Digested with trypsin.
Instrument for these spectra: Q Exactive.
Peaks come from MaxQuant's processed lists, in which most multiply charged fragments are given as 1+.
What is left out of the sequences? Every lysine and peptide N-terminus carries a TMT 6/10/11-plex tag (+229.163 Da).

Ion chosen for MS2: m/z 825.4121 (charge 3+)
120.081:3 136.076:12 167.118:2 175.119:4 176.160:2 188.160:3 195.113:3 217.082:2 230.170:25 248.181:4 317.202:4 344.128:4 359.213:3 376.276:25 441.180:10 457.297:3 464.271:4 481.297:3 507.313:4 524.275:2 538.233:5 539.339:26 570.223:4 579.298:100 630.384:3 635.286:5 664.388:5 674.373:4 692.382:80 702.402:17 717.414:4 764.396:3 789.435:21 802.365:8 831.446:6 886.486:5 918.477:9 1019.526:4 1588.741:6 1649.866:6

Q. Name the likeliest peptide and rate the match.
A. SFDIPPPPMEESSEYYK
Probability correct: 99%

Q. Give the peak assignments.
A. b_3 (579.30), b_4 (692.38), y_2 (539.34), y_1 (376.28), tag ion (230.17), b_5 (789.44), y_3 (702.40), imm(Y) (136.08), y_5 (918.48), y_4 (831.45), y_11 (1588.74), a_4 (664.39), b_6 (886.49), b_1 (317.20), b_2 (464.27), b_4-H2O (674.37), int(PP) (195.11), imm(F) (120.08), int(PP-CO) (167.12), int(ES) (217.08)

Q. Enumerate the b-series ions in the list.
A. b1, b2, b3, b4, b5 and b6.

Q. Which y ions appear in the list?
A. y1, y2, y3, y4, y5 and y11.

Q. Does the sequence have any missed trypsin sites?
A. Zero.